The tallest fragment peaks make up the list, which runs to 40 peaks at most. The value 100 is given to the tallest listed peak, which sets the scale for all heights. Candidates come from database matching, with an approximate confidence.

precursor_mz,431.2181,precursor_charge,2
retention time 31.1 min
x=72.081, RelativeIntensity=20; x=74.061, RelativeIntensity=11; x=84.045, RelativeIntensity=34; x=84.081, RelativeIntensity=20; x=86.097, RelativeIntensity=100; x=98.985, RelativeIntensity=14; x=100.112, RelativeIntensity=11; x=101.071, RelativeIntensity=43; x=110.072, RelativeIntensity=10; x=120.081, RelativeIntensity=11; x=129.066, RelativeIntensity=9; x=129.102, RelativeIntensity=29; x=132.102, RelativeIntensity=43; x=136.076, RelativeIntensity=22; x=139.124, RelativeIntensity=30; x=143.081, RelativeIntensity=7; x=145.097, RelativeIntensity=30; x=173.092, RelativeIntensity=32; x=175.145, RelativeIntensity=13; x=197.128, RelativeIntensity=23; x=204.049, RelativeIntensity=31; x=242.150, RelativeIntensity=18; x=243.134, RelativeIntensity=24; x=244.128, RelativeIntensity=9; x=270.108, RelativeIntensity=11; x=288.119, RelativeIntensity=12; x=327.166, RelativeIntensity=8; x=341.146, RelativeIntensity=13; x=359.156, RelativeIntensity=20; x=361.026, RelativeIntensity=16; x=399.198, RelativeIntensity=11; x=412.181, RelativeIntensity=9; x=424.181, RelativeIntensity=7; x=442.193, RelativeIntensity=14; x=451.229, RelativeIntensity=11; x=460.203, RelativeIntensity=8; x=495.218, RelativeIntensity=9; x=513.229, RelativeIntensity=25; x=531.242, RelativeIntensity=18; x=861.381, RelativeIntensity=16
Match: TAADTAAQI
ID confidence: 0.99
Other contenders: none
Molecular formula: C35H60N10O15
Theoretical neutral mass: 860.4240 Da
Intensity explained: 59%
Cleavages seen: 6 of 8
Precursor neutral mass: 860.422 Da
Residues the ladder does not order: T1-A2, A7-Q8
Labelled peaks: a(1) (74.061), immonium Q-NH3 (84.045), immonium L/I (86.097), immonium Q (101.071), y(1) (132.102), AA internal (143.081), a(2) (145.097), b(2) (173.092), y(2)-H2O (242.150), y(2)-NH3 (243.134), b(3) (244.128), ADT-H2O internal (270.108), ADT internal (288.119), b(4)-H2O (341.146), b(4) (359.156), b(5)-H2O (442.193), b(5) (460.203), b(6)-H2O (513.229), b(6) (531.242)

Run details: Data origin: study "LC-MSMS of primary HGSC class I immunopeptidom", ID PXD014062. The biological source of the sample is Homo sapiens. Experimental condition: material: ovarian tumor tissue; clinical group: high-grade serous ovarian carcinoma; extract: MHC class I immunoprecipitated peptides (W6/32). There was no protease digestion in this experiment. Mass spectrometer used: Q Exactive HF.